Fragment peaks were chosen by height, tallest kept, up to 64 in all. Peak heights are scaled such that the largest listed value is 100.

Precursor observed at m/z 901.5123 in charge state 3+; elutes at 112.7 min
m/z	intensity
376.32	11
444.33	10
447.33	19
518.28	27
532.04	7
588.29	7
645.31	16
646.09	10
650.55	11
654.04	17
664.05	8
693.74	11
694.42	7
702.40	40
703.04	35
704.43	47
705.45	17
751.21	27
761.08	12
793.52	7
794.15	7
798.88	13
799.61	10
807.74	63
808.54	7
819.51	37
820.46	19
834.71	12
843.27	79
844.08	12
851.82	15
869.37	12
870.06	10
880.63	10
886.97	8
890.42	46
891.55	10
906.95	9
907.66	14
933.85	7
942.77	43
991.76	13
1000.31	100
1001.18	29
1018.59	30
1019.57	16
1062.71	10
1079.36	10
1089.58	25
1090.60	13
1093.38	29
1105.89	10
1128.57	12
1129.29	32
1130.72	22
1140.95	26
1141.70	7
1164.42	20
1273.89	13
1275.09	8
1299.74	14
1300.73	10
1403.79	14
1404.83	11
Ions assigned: 376.32 = y1 +K[+229.1629], 447.33 = y2 +A, 518.28 = y3 +A, 704.43 = y4 +W, 819.51 = y5 +D, 890.42 = y6 +A, 1018.59 = y7 +Q, 1089.58 = y8 +A, 1299.74 = y10 +PL, 650.55 = y10++, 444.33 = b2 +[+229.1629]-VD, 1062.71 = b5 +K[+229.1629]NF, 532.04 = b5++, 588.29 = b6++ +I, 645.31 = b7++ +N, 1403.79 = b8 +N, 702.40 = b8++, 751.21 = b9++ +P, 807.74 = b10++ +L, 843.27 = b11++ +A, 906.95 = b12++ +Q, 942.77 = b13++ +A, 1000.31 = b14++ +D, 1093.38 = b15++ +W, 1128.57 = b16++ +A, 1164.42 = b17++ +A, 705.45 = y4 iso1, 820.46 = y5 iso1, 891.55 = y6 iso1, 1019.57 = y7 iso1, 1090.60 = y8 iso1, 1300.73 = y10 iso1, 1404.83 = b8 iso1
Candidates, best first:
* [+229.1629]-VDK[+229.1629]NFINNPLAQADWAAK[+229.1629], 0.99
Precursor error: -0.4 ppm; Backbone bonds with an ion: 14 of 17; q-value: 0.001; From protein: Myosin-9 (MYH9, P35579); Taxon: Homo sapiens; Termini: one end was not made by the enzyme; Residues the ladder does not order: V1-D2, K3-F5

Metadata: Derived from Homo sapiens. The sample: fraction: 2. The digest was prepared with trypsin. The spectra come from Orbitrap Fusion Lumos, and fragmentation was by CID. Fragment masses are of low resolution, good to about 0.5 m/z.